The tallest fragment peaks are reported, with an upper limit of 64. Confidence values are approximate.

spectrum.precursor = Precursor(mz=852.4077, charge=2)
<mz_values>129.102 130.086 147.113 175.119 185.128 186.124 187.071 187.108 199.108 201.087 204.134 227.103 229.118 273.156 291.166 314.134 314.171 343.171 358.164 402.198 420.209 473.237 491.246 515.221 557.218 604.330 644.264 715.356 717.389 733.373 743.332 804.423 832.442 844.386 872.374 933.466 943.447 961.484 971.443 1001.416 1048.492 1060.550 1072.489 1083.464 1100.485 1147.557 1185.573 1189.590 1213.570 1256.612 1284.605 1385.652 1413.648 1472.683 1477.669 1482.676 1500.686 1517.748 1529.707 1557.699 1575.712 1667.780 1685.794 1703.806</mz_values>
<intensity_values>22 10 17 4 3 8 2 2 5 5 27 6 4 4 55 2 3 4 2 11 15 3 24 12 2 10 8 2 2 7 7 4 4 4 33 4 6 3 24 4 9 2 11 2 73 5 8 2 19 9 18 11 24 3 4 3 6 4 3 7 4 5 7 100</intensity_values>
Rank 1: GERGDEVEVEIAESGK
Conf.: near certain
Elemental formula: C69H114N20O30 | Measured neutral mass: 1702.801 Da | Stretches of unproven order: G1-E2, G4-D5
Annotation: 129.102 is y1-18, 130.086 is y1-17, 147.113 is y1, 185.128 is int(IA), 186.124 is y2-18, 187.071 is b2, 187.108 is y2-17, 201.087 is int(AE), 204.134 is y2, 229.118 is int(EV), 273.156 is y3-18, 291.166 is y3, 314.171 is int(EIA), 343.171 is b3, 402.198 is y4-18, 420.209 is y4, 473.237 is y5-18, 491.246 is y5, 515.221 is b5, 604.330 is y6, 644.264 is b6, 715.356 is y7-18, 733.373 is y7, 743.332 is b7, 832.442 is y8, 872.374 is b8, 943.447 is a9, 961.484 is y9, 971.443 is b9, 1060.550 is y10, 1072.489 is a10, 1083.464 is b10-17, 1100.485 is b10, 1185.573 is a11, 1189.590 is y11, 1213.570 is b11, 1256.612 is a12, 1284.605 is b12, 1385.652 is a13, 1413.648 is b13, 1472.683 is a14, 1482.676 is b14-18, 1500.686 is b14, 1517.748 is y14, 1529.707 is a15, 1557.699 is b15, 1703.806 is p

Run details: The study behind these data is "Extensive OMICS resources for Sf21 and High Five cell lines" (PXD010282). Species listed for the study: Spodoptera frugiperda and Trichoplusia ni. Sample details: strain: Sf21; material: cells; extract: tryptic peptides, high pH reversed-phase prefractionated; method: MaxQuant Andromeda peak list, HCD FTMS. The peptides result from digestion with trypsin. Fragments with a clear isotope pattern were recalculated as singly charged ions.